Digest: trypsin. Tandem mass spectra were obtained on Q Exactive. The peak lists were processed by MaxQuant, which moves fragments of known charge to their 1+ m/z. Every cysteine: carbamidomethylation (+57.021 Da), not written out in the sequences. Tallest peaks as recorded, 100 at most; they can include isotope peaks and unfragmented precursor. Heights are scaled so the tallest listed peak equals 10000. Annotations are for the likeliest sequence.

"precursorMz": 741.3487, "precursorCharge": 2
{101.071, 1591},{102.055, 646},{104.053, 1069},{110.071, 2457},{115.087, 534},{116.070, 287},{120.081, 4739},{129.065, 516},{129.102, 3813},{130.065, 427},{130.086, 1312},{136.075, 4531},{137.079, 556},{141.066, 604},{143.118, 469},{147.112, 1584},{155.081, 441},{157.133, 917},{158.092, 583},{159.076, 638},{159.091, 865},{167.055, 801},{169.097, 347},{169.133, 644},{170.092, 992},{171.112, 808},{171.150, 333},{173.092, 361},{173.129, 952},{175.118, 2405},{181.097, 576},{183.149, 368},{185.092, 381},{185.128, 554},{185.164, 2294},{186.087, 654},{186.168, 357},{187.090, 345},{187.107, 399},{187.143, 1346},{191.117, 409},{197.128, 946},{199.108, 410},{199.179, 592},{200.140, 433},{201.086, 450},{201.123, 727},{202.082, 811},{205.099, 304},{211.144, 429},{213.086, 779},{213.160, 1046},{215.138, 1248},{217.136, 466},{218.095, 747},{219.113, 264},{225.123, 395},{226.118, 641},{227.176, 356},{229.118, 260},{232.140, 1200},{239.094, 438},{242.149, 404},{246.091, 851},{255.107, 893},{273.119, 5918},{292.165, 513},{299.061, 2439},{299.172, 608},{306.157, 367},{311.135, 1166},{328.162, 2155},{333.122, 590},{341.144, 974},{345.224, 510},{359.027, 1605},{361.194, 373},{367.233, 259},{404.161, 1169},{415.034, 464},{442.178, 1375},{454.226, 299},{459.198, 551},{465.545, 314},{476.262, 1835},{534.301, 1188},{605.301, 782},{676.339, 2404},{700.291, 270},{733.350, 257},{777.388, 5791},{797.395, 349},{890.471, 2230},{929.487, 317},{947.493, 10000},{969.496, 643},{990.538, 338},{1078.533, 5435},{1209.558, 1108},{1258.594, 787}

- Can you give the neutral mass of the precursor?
  Subtract 1.00728 from the m/z and multiply the result by 2: 1480.683 Da.

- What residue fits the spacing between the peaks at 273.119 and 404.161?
  That is a gap of 131.042, so it matches methionine (M) (residue mass 131.040).

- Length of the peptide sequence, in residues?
  Residues: 14.

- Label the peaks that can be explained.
  175.118 [y1] | 232.140 [y2] | 345.224 [y3] | 476.262 [y4] | 605.301 [y5] | 676.339 [y6] | 777.388 [y7] | 890.471 [y8] | 947.493 [y9] | 1078.533 [y10] | 1209.558 [y11] | 159.076 [b2] | 273.119 [b3] | 404.161 [b4] | 158.092 [y1-NH3] | 929.487 [y9-H2O] | 141.066 [b2-H2O] | 255.107 [b3-H2O] | 333.122 [internal SNM] | 102.055 [E immonium] | 104.053 [M immonium]

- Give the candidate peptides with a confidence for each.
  {"ASNMMGLTAEMLGR": 0.99}

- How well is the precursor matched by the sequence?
  Error -0.5 ppm vs. calculated m/z 741.3491.

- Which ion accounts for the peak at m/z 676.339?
  Identity of m/z 676.339: y6 - the last 6 residues (AEMLGR), charge 1+.

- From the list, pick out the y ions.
  y1, y2, y3, y4, y5, y6, y7, y8, y9, y10 and y11.

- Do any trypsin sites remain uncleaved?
  There are none.